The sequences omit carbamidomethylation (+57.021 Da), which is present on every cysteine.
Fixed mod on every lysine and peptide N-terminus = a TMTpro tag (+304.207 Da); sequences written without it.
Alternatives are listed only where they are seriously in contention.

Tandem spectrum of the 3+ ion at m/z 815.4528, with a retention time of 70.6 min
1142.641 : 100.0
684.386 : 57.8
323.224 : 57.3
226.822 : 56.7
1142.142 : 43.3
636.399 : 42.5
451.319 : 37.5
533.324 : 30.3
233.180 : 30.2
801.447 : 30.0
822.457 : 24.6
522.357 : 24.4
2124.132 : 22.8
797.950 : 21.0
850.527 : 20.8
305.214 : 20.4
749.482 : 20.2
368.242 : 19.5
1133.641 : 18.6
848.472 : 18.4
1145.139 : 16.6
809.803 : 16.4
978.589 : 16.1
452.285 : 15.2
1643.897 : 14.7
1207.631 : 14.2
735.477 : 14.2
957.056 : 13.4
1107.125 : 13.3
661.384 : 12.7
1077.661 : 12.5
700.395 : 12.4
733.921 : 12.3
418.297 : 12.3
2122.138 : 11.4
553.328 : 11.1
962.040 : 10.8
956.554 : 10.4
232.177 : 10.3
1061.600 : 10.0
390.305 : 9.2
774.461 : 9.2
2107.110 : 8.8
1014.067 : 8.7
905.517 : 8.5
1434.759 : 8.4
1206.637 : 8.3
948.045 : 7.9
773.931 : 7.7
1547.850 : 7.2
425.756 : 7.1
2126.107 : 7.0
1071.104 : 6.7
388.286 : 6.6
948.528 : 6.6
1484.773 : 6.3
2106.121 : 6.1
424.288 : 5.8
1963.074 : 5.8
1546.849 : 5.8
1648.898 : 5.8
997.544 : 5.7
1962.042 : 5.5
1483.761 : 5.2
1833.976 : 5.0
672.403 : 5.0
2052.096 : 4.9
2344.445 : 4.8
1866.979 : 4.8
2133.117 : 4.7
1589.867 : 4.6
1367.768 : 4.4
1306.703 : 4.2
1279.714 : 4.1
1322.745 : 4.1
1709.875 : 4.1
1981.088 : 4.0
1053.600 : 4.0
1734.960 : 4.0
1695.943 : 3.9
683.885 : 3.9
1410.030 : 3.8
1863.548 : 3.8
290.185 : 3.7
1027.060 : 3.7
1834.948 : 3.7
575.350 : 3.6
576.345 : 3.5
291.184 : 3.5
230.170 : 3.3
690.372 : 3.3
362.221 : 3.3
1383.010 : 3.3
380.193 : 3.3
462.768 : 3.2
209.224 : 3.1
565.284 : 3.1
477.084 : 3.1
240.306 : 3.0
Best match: FTFTPPQGVTVDDQRK 0.99
Modified residues: only the fixed ones | Formula: C98[13C]14H176N24[15N]4O32 | Calculated mass: 2443.3357 Da | Mass error: +0.4 ppm | Explained intensity: 21% | Bonds covered: 10 of 15 | Neutral mass: 2443.337 Da
Peak annotations: 451.319 [y1]; 801.447 [b4]; 822.457 [y12++]; 305.214 [whole tag]; 368.242 [y3++]; 452.285 [b1]; 1643.897 [y12]; 735.477 [y3]; 661.384 [y9++]; 700.395 [b3]; 553.328 [b2]; 773.931 [y11++]; 1547.850 [y11 isotope]; 425.756 [y4++]; 424.288 [a1]; 1546.849 [y11]; 672.403 [a3]; 1279.714 [b9]; 1709.875 [b13]

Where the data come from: The peptides result from digestion with trypsin. Analysis was carried out on Orbitrap Fusion Lumos.